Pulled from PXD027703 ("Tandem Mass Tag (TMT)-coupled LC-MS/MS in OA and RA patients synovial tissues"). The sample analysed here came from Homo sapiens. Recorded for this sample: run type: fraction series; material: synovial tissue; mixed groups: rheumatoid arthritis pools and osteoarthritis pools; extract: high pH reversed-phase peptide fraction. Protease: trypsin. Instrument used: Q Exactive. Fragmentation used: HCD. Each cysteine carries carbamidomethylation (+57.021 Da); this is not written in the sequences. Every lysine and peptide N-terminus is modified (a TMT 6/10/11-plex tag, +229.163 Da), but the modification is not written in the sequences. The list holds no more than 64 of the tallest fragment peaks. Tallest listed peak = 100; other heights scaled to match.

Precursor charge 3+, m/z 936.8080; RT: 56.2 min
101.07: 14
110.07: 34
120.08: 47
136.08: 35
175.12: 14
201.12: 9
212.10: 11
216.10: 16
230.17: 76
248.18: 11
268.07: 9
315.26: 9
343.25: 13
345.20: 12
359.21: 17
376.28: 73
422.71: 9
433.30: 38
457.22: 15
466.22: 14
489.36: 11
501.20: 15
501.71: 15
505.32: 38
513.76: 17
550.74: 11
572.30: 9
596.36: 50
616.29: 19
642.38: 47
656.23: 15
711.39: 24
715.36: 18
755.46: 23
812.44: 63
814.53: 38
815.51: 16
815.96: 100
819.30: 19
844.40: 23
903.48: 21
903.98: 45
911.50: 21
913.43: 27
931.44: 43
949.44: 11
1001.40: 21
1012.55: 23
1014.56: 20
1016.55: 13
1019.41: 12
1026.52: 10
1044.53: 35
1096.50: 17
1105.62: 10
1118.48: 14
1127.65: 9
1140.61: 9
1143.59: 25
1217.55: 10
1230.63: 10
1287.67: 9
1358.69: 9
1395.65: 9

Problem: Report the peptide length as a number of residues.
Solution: 20 amino acid residues.

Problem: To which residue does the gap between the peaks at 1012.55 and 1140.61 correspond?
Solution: Gap 128.06: glutamine (Q), residue mass 128.06.

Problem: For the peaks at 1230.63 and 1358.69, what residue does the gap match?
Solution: Gap: 128.06 | Match: glutamine (Q) | Residue mass: 128.06

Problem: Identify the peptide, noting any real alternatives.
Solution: EPCVESLVSQYFQTVTDYGK (prob. 0.99)

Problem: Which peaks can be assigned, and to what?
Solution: 101.07 is Q immonium | 120.08 is F immonium | 136.08 is Y immonium | 201.12 is internal SL | 216.10 is internal SQ | 230.17 is whole tag | 359.21 is b1 | 376.28 is y1 | 433.30 is y2 | 596.36 is y3 | 616.29 is b3 | 711.39 is y4 | 715.36 is b4 | 812.44 is y5 | 844.40 is b5 | 911.50 is y6 | 913.43 is b6-H2O | 931.44 is b6 | 1012.55 is y7 | 1026.52 is b7-H2O | 1044.53 is b7 | 1140.61 is y8 | 1143.59 is b8 | 1230.63 is b9 | 1287.67 is y9 | 1358.69 is b10

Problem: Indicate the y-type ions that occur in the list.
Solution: y1, y2, y3, y4, y5, y6, y7, y8 and y9.

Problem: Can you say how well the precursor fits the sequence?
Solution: Error -2.6 ppm vs. calculated m/z 936.8104.

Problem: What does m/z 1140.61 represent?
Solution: Ion: y8. m/z: 1140.61. Corresponds to the last 8 residues (QTVTDYGK), charge 1+.

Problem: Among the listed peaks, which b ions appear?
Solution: b1, b3, b4, b5, b6, b7, b8, b9 and b10.